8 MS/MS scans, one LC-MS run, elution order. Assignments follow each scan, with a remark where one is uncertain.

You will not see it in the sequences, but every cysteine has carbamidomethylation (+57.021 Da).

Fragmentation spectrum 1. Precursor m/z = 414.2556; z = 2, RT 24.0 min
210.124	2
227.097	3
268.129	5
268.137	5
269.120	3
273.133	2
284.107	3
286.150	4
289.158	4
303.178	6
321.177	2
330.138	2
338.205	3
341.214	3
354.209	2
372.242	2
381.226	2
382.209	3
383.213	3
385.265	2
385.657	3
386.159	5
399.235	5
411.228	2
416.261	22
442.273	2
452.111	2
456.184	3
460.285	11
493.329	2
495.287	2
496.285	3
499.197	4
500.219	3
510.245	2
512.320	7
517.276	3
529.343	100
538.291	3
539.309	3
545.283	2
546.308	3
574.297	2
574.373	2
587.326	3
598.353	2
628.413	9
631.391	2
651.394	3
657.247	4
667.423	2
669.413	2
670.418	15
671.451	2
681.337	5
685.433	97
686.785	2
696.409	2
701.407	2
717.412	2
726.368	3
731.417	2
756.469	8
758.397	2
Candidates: {"AAGVLLQR": "99%"}
Theoretical neutral mass: 826.5025 Da
Matched intensity: 61%
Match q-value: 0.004
Taxon: Caulobacter vibrioides
Residues the ladder does not order: Q7-R8
Marked peaks:
286.15  y2-NH3
303.18  y2
399.24  y3-NH3
416.26  y3
512.32  y4-NH3
529.34  y4
628.41  y5
685.43  y6
756.47  y7

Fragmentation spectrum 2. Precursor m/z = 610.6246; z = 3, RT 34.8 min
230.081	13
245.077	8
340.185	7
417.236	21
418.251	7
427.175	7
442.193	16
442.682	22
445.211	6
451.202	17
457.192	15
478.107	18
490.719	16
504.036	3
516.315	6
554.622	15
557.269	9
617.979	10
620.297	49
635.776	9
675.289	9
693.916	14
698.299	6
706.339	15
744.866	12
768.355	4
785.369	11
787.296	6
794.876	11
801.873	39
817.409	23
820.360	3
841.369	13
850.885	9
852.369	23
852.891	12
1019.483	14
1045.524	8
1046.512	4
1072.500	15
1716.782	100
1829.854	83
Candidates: {"INDTFGHDIGDEVLRE": "85%"}
Theoretical neutral mass: 1828.8592 Da
Matched intensity: 35%
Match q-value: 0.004
Taxon: Caulobacter vibrioides
Residues the ladder does not order: D3-F5, G6-H7, D8-I9, G10-E12, V13-E16
Marked peaks:
427.18  b4-NH3
516.32  y4
620.30  y11++
698.30  b13-H2O++
785.37  b7
801.87  y14++
817.41  y7
1045.52  y9
1716.78  y15

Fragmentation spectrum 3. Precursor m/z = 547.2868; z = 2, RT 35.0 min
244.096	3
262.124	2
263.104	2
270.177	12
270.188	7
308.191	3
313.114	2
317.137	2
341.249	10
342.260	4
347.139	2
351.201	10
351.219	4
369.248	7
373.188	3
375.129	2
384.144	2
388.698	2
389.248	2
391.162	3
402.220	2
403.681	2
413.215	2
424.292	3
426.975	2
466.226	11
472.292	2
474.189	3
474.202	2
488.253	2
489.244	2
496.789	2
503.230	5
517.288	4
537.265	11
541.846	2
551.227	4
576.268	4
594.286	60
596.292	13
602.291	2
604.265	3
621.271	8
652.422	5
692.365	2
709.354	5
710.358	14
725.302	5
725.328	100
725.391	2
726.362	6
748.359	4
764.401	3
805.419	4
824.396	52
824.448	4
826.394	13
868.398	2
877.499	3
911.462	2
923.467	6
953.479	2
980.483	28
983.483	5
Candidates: {"LGVVMGADFGK": "99%"}
Theoretical neutral mass: 1092.5638 Da
Matched intensity: 61%
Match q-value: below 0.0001
Taxon: Caulobacter vibrioides
Residues the ladder does not order: F9-K11
Marked peaks:
263.10  internal DF
270.18  b3
351.20  y3
369.25  b4
375.13  internal MGAD
391.16  internal GADF
466.23  y4
537.27  y5
576.27  y6-H2O
594.29  y6
725.33  y7
824.40  y8
923.47  y9
980.48  y10

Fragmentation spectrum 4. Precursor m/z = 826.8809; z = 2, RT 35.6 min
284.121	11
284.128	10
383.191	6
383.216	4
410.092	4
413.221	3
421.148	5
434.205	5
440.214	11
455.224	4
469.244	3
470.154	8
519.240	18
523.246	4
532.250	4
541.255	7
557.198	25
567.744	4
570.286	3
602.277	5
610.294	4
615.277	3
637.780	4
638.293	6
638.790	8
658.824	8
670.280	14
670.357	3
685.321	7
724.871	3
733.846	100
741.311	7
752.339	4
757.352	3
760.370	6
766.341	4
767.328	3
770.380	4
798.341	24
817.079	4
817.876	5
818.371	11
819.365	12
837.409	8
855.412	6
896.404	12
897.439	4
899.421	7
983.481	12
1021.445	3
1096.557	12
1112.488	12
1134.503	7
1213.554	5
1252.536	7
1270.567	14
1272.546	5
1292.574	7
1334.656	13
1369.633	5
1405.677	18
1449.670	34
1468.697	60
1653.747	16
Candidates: unknown

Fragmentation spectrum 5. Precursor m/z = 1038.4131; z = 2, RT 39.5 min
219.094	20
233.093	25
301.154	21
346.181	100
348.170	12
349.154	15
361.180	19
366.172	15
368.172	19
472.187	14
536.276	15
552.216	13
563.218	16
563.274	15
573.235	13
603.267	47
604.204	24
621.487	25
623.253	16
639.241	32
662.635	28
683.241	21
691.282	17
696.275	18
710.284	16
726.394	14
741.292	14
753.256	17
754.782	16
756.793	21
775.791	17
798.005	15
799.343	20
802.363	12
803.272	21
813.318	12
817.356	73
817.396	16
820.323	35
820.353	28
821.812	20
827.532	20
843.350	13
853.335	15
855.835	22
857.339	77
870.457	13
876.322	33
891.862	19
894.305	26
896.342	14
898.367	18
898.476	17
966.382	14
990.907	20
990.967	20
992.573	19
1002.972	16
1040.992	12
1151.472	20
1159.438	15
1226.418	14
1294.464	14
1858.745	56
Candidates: {"TMIPCDVTDDASM(ox)DAAFAE": "85%"}
Theoretical neutral mass: 2074.8170 Da
Matched intensity: 28%
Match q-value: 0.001
Taxon: Caulobacter vibrioides
Residues the ladder does not order: T1-M2, P4-C5, D6-V7, T8-A11, S12-A16, A18-E19
Marked peaks:
219.09  y2
233.09  b2
346.18  b3
366.17  y3
472.19  internal PCDV
573.24  internal PCDVT
603.27  b5
799.34  b7-H2O
817.36  b7
857.34  y8

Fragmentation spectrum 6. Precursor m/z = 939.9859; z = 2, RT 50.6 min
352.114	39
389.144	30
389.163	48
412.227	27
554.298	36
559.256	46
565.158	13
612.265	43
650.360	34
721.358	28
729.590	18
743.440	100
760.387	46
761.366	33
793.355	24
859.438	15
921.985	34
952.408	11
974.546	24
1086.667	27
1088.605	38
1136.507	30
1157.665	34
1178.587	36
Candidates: {"DICLGYALTEPSLATVR": "50%"}
Marked peaks:
389.14  b3
559.26  b5
743.44  y7
793.36  b7
1136.51  b10
1157.67  y11

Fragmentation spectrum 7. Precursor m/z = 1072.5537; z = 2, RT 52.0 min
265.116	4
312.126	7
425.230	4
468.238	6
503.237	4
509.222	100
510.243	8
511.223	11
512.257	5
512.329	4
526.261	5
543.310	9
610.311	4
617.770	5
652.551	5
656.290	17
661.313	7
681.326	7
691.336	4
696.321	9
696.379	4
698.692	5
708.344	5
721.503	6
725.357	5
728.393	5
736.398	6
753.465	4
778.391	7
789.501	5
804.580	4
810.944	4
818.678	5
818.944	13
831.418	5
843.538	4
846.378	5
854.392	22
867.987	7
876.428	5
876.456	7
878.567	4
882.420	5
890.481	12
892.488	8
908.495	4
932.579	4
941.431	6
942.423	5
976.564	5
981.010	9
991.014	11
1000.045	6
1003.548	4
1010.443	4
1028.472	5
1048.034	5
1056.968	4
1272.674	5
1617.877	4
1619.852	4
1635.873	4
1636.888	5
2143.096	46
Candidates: {"AVLHPGDSILLSSPTFPTYE": "90%"}
Theoretical neutral mass: 2143.0837 Da
Matched intensity: 37%
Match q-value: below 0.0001
Taxon: Caulobacter vibrioides
Residues the ladder does not order: A1-I9, P14-T15, P17-E20
Marked peaks:
509.22  y4
656.29  y5
854.39  y7
890.48  b9
908.50  b18-H2O++
941.43  y8
1003.55  b10
1010.44  y9-H2O
1028.47  y9
1272.67  b13-H2O
1617.88  b16-H2O
1635.87  b16
1636.89  b16 isotope

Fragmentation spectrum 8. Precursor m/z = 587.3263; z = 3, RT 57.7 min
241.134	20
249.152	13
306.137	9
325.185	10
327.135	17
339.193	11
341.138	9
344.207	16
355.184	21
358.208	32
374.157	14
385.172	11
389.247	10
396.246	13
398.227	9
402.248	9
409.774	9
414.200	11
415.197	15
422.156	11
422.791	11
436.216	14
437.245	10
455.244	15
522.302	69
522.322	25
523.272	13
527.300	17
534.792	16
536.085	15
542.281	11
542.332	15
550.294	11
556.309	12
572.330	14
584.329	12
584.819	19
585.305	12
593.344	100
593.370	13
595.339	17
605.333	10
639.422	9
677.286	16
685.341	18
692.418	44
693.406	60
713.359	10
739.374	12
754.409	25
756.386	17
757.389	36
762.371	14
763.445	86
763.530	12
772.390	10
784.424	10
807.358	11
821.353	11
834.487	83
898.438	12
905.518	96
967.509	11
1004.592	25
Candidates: {"AVATAAGVDVAAAVAFLSR": "90%"}
Theoretical neutral mass: 1758.9628 Da
Matched intensity: 42%
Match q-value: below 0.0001
Taxon: Caulobacter vibrioides
Residues the ladder does not order: A1-D9, F16-R19
Marked peaks:
325.19  b4-H2O
358.21  y3-NH3
522.30  y4
593.34  y5
692.42  y6
756.39  b9
763.45  y7
834.49  y8
905.52  y9
1004.59  y10

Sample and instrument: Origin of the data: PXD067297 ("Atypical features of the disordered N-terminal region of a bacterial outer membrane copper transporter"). Sample from Caulobacter vibrioides NA1000. Sample conditions: strain: NA1000; medium: PYE. Protease: trypsin. Instrument used: timsTOF Pro.